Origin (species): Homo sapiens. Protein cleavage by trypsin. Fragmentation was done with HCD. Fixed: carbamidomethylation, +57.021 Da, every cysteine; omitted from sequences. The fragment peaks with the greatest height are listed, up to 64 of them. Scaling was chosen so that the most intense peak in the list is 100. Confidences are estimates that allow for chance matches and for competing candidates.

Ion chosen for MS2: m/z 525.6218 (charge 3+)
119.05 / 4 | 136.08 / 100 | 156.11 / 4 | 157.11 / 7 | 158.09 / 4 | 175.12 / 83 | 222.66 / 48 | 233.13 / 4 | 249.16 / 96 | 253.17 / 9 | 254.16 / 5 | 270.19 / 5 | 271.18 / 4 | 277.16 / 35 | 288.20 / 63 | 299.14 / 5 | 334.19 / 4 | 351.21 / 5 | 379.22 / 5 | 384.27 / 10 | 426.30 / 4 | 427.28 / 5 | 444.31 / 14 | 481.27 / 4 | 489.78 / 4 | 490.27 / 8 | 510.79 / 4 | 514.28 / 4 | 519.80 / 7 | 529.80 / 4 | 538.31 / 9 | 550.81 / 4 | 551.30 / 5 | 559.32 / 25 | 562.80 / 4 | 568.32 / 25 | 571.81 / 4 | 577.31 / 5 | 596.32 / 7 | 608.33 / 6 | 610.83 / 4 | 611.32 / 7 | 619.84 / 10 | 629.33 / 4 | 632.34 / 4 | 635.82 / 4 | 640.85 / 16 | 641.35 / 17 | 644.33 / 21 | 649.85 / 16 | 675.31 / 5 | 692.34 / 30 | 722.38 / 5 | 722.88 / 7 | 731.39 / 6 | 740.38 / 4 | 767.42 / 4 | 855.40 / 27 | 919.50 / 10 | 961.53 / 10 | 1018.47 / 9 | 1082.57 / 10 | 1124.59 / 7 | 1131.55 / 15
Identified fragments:
m/z 175.12: y1
m/z 444.31: y3
m/z 222.66: y3²⁺
m/z 519.80: y8²⁺
m/z 568.32: y9²⁺
m/z 379.22: y9³⁺
m/z 649.85: y10²⁺
m/z 731.39: y11²⁺
m/z 277.16: b2
m/z 1131.55: b9
m/z 157.11: y1-H2O
m/z 158.09: y1-NH3
m/z 426.30: y3-H2O
m/z 427.28: y3-NH3
m/z 767.42: y6-H2O
m/z 510.79: y8-H2O²⁺
m/z 559.32: y9-H2O²⁺
m/z 640.85: y10-H2O²⁺
m/z 722.38: y11-H2O²⁺
m/z 249.16: a2
m/z 254.16: internal PR
m/z 270.19: internal LR
m/z 351.21: internal PPR
m/z 514.28: internal YPPR
m/z 577.31: internal PPRPE
m/z 692.34: internal PPRPED
m/z 136.08: imm Y
m/z 641.35: y10-H2O²⁺ iso1
m/z 722.88: y11-H2O²⁺ iso1
Call: LYYPPRPEDLRR - secure, 98%
Formula: C72H111N21O19
Monoisotopic mass: 1573.8365 Da
Precursor mass error: +4.5 ppm
Intensity explained: 66%
Protein: Probable bifunctional dTTP/UTP pyrophosphatase/methyltransferase protein (ASMTL, O95671)
Location: 211-222
Species: Homo sapiens
Order not fixed by the main ion series: P5-D9, L10-R11